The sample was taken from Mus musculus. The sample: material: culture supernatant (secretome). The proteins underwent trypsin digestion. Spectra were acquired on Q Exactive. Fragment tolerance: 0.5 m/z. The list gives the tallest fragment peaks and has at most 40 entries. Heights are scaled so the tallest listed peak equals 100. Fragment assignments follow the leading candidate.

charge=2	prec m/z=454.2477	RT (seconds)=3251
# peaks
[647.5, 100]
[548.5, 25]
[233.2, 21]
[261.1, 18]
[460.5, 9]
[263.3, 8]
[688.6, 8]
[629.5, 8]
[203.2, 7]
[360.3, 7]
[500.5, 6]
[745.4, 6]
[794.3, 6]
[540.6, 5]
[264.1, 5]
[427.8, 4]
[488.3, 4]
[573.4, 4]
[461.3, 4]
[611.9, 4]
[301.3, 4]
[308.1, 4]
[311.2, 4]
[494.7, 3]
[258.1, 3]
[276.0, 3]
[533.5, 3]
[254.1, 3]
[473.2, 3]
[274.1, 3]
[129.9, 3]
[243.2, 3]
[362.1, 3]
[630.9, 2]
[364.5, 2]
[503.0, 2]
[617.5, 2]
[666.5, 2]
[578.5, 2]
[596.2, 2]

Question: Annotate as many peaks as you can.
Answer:
  548.5 y5
  647.5 y6
  794.3 y7
  261.1 b2
  360.3 b3
  629.5 y6-H2O
  243.2 b2-H2O
  233.2 a2

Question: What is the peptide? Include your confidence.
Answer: LFVSEQGK
Match confidence: 0.98